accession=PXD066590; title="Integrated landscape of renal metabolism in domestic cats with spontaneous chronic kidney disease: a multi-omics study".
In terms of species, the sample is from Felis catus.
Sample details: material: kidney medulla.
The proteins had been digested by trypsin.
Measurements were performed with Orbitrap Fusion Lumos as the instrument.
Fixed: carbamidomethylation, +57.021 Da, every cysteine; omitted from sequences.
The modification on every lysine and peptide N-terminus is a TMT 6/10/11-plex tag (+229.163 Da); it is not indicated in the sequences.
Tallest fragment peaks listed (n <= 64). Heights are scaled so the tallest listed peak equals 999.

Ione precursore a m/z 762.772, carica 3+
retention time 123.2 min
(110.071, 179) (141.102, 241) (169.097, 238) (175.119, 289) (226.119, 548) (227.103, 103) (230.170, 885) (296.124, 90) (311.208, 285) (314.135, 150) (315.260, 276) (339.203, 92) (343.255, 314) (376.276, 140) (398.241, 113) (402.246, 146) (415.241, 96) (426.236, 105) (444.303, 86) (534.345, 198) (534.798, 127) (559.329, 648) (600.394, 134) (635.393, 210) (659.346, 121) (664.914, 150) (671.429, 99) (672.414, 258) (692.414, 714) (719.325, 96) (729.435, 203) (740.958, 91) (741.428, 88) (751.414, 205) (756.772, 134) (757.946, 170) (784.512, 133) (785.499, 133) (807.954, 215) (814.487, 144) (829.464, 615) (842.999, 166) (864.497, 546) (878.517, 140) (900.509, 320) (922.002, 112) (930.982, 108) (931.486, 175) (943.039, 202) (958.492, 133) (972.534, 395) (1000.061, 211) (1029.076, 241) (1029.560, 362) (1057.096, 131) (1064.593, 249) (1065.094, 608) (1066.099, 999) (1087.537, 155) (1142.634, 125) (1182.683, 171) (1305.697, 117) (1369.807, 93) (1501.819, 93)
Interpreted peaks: 175.119: y1; 230.170: cleaved tag; 315.260: a1; 343.255: b1; 402.246: y3; 444.303: b2; 559.329: b3; 600.394: b7++; 659.346: y6; 664.914: b8++; 672.414: b4; 729.435: b9++; 751.414: y12++; 756.772: precursor-H2O+++; 757.946: b10++; 785.499: b5; 807.954: y13++; 814.487: b11++; 842.999: b12++; 864.497: y14++; 878.517: b13++; 922.002: y15++; 943.039: b14++; 958.492: y9; 972.534: y16++; 1000.061: b15++; 1087.537: y10; 1501.819: y12
Ranking: {"ITDIIGKEEGLGAENLR": "99%"}
Molecular formula: C94[13C]8H174N24[15N]2O32 | Calculated mass: 2285.2997 Da | Bonds covered: 15 of 16 | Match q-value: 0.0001 | Protein: Acetyl-CoA carboxylase 1 (ACACA, A0ABI8ACI9) | Position in protein: 1821-1837 | Observed mass: 2285.294 Da